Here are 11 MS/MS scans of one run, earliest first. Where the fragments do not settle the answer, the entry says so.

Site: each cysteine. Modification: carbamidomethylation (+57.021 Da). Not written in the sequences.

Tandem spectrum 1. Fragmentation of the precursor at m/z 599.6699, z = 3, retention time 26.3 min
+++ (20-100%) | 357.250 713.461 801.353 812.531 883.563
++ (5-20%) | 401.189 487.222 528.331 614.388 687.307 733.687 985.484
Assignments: b7 = 801.35, y8 = 883.56, y7 = 812.53, y6 = 713.46, y3 = 357.25, b6 = 687.31, y5 = 614.39, b9 = 985.48, b4 = 487.22
Sequence: RSNEAENIAVVEKPLK
Probability: 0.99
Alternative assignments: none in contention

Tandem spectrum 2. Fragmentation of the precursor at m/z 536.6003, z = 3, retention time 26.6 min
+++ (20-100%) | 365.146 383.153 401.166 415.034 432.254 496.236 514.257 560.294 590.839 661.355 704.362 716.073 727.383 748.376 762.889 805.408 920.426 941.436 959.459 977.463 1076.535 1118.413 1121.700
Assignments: y10 = 977.46, b4-18 = 401.17, y6 = 661.36, y8 = 805.41, b5-18 = 514.26, y10-18 = 959.46, y5 = 560.29, y11 = 1076.54, y7 = 748.38, y9 = 920.43
Sequence: ETSTIVGDGSTQDAVK
Probability: 0.90
Alternative assignments: none in contention

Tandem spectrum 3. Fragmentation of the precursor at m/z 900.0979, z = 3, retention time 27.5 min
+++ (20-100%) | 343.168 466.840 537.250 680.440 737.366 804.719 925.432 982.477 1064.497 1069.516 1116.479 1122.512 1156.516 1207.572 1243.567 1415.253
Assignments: y13 = 1243.57, y22^2+ = 1064.50, y10 = 982.48, y11 = 1069.52, y12 = 1156.52, y7 = 737.37, y9 = 925.43, y5 = 537.25
Sequence: ADVGIDSRPIGASESSSSGTSTVSSTDK
Probability: 0.90
Alternative assignments: none in contention

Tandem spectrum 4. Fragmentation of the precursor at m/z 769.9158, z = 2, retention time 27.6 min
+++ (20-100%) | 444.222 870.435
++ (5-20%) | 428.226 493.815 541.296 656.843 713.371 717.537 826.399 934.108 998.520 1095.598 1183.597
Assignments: y8 = 870.44, y4 = 444.22, b10 = 1095.60, y9 = 998.52, y11 = 1183.60, y13^2+ = 713.37, b5 = 541.30
Sequence: ILENAKPLTDPDGR
Probability: 0.90
Alternative assignments: none in contention

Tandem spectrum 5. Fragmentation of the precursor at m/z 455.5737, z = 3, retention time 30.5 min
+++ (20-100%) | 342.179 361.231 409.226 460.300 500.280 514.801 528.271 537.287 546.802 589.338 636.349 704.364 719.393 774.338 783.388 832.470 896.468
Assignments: y5 = 636.35, y7-64 = 832.47, y3 = 409.23, y4 = 537.29, y7 = 896.47, y6-64 = 719.39, y6 = 783.39, y9^2+ = 546.80, y9-64^2+ = 514.80
Sequence: ASNPVIM[+15.9949]VQAYR
Probability: 0.99
Alternative assignments: none in contention

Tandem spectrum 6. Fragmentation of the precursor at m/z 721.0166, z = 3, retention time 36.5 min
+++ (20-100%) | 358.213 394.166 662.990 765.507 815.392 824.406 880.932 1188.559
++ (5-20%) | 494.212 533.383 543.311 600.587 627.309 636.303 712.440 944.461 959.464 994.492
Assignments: y3 = 358.21, y11 = 1188.56, y15-18^2+ = 815.39, y15^2+ = 824.41, y16^2+ = 880.93, y8 = 959.46, y5 = 636.30
Sequence: SSPELTNMLSAAHSVYDPNK
Probability: 0.90
Alternative assignments: none in contention

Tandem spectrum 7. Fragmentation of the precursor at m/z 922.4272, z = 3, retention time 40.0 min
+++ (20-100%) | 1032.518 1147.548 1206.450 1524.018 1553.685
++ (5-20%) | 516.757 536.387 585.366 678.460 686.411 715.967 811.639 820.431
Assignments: y10 = 1032.52, y11 = 1147.55, y8 = 820.43, y10^2+ = 516.76
Sequence: TVPLDGDDSM[+15.9949]TEEVLDPDFGEAAIGR
Probability: 0.60
Alternative assignments: other 0.40

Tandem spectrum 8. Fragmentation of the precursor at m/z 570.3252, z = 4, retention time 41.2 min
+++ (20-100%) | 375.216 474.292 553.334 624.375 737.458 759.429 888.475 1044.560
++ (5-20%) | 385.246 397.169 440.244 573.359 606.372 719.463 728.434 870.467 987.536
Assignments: y7 = 759.43, y8 = 888.48, b8 = 737.46, b7 = 624.38, y10 = 1044.56, b6 = 553.33, y4 = 474.29, y5 = 573.36, y8-18 = 870.47, y9 = 987.54, b4 = 385.25, b7-18 = 606.37
Sequence: ALLSPAALIAQNAGVEGEVVVEK
Probability: 0.90
Alternative assignments: none in contention

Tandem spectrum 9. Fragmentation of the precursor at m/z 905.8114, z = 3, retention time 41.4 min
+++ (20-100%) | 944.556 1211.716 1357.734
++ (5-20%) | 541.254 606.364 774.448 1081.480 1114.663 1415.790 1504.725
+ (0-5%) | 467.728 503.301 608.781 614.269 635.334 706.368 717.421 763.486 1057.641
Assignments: y13 = 1211.72, y10 = 944.56, y8 = 774.45, y13^2+ = 606.36, y12 = 1114.66, b10^2+ = 541.25, b13 = 1504.73, b10 = 1081.48, b9^2+ = 467.73, y11 = 1057.64, b7 = 706.37, y5 = 503.30, y7 = 717.42, b11-17^2+ = 614.27, b6 = 635.33
Sequence: VGHVNQANNM[+15.9949]YLFPGIGLGTLLSGAR
Probability: 0.90
Alternative assignments: none in contention

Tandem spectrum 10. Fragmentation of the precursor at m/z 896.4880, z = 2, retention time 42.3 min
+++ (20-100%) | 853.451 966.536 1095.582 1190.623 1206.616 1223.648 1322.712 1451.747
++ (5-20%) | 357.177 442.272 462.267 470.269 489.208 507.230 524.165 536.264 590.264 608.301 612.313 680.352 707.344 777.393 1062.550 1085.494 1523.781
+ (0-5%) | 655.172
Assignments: y7 = 853.45, y10 = 1223.65, y11 = 1322.71, y12 = 1451.75, y9 = 1095.58, y10-17 = 1206.62, y8 = 966.54, int EVQ = 357.18, int PFFD = 507.23, a5 = 442.27, b5 = 470.27, y4 = 462.27, int PFFDTV = 707.34, b7-17 = 680.35, y10^2+ = 612.31
Sequence: LGVAEVQELPFFDTVK
Probability: 0.90
Alternative assignments: none in contention

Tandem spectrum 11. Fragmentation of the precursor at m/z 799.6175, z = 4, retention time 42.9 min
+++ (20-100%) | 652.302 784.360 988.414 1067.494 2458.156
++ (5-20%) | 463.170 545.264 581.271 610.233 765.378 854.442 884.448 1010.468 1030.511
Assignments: y10 = 1067.49, b9 = 988.41, y6 = 652.30, y9 = 1010.47, y7 = 765.38, y5 = 581.27
Sequence: EVEDSELADVAAVSAGNNDEIGNMIAEAM[+15.9949]SK
Probability: 0.60
Alternative assignments: other 0.40

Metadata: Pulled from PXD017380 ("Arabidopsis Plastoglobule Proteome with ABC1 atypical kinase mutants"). This one is from Arabidopsis thaliana. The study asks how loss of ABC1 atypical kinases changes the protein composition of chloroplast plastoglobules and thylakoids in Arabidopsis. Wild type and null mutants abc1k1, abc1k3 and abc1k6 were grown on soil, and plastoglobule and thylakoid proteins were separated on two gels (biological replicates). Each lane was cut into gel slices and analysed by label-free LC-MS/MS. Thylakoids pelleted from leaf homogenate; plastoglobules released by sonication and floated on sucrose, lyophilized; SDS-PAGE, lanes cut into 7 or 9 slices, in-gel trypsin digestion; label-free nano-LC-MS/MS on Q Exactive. Recorded for this sample: strain: Col-0; time: 2.5 weeks growth; medium: soil, 16 hour photoperiod. Enzyme: trypsin. Mass spectrometer: Q Exactive.